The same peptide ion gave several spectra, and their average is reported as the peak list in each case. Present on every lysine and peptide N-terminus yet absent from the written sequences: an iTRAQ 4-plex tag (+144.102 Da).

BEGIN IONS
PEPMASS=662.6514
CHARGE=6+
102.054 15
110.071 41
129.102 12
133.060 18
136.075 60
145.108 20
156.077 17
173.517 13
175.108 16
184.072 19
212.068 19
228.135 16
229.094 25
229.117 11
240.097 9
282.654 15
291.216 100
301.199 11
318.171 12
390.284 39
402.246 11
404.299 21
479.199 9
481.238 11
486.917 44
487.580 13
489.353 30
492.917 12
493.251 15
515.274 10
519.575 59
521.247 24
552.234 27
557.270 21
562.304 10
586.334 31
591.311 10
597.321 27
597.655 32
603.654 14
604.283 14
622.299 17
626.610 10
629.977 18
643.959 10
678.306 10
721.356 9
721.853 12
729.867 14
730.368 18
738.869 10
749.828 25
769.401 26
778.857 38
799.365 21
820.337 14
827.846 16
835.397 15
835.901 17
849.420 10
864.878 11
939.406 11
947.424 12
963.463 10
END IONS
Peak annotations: y1 at 291.216 | y2 at 390.284 | y3 at 489.353 | b6 at 820.337 | b7^2+ at 479.199 | E immonium at 102.054 | H immonium at 110.071 | intact tag at 145.108
Best match: MNNNSDHLQQNGVMNLNSNNVENNNNNNSVVVK (60%); alternatively anything else (40%)

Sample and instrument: The biological source of the sample is Plasmodium falciparum. Method used for fragmentation: HCD.